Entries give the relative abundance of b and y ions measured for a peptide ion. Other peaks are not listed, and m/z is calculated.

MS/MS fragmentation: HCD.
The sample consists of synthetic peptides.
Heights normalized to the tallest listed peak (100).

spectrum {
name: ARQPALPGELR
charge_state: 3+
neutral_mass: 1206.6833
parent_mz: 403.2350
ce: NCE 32
Peak m/z	Height	label
175.119	12	y1
178.606	1	b3(2+)
227.132	5	b4(2+)
228.146	6	b2
262.651	4	b5(2+)
286.164	45	y5(2+)
288.203	27	y2
319.193	2	b6(2+)
356.204	54	b3
417.246	5	y3
453.257	2	b4
460.751	18	b9(2+)
474.267	42	y4
524.294	65	b5
571.320	100	y5
637.378	20	b6
684.404	5	y6
}

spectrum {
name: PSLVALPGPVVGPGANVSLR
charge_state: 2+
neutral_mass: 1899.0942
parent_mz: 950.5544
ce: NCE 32
Peak m/z	Height	label
175.119	1	y1
185.092	6	b2
298.176	17	b3
375.235	1	y3
397.245	12	b4
468.282	27	b5
581.366	9	b6
583.338	2	y12(2+)
660.375	8	y14(2+)
716.917	3	y15(2+)
813.458	4	y8
870.479	11	y9
969.548	5	y10
1165.669	6	y12
1222.690	6	y13
1319.743	100	y14
1432.827	7	y15
1503.864	7	y16
1602.933	1	y17
}

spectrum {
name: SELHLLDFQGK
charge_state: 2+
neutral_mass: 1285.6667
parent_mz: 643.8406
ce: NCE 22
Peak m/z	Height	label
204.134	14	y2
467.225	29	b4
479.261	100	y4
535.803	71	y9(2+)
580.309	29	b5
594.288	14	y5
707.372	43	y6
808.420	29	b7
820.456	43	y7
}

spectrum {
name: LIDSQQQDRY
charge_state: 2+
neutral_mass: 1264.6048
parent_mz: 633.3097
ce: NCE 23
Peak m/z	Height	label
182.081	1	y1
227.175	42	b2
338.182	7	y2
342.202	18	b3
419.196	1	y6(2+)
429.234	5	b4
453.209	10	y3
462.712	1	y7(2+)
520.226	14	y8(2+)
542.773	21	b9(2+)
557.293	7	b5
576.768	11	y9(2+)
581.268	15	y4
685.352	6	b6
709.326	22	y5
813.410	4	b7
837.385	9	y6
924.417	22	y7
928.437	3	b8
1039.444	100	y8
1152.528	4	y9
}

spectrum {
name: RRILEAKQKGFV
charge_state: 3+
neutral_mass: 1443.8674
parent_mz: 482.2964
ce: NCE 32
Peak m/z	Height	label
118.086	7	y1
265.155	19	y2
334.714	15	b5(2+)
426.294	6	b3
434.280	100	b7(2+)
450.271	10	y4
498.309	22	b8(2+)
562.357	58	b9(2+)
590.867	37	b10(2+)
664.401	9	b11(2+)
739.457	7	b6
}

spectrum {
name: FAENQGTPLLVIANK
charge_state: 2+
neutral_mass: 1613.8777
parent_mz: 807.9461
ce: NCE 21
Peak m/z	Height	label
147.113	4	y1
219.113	15	b2
261.156	17	y2
332.193	47	y3
348.155	16	b3
445.277	71	y4
462.198	16	b4
544.345	24	y5
577.351	2	y11(2+)
590.257	39	b5
634.372	13	y12(2+)
647.278	8	b6
657.429	14	y6
698.893	25	y13(2+)
734.412	5	y14(2+)
748.326	25	b7
867.566	100	y8
958.463	6	b9
968.614	18	y9
1025.635	81	y10
1071.547	9	b10
1153.694	17	y11
1170.615	23	b11
1267.737	15	y12
1283.699	13	b12
1354.737	5	b13
1396.779	2	y13
1468.779	2	b14
}

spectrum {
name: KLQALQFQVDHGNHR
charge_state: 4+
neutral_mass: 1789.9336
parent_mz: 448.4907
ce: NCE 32
Peak m/z	Height	label
175.119	37	y1
242.186	3	b2
310.654	60	y5(2+)
312.178	12	y2
368.168	23	y6(2+)
370.245	21	b3
370.513	2	y9(3+)
417.702	36	y7(2+)
426.221	8	y3
441.282	100	b4
481.731	20	y8(2+)
483.242	60	y4
554.366	58	b5
555.265	66	y9(2+)
619.295	7	y10(2+)
620.301	75	y5
682.425	17	b6
735.328	49	y6
829.493	2	b7
834.397	34	y7
962.455	9	y8
}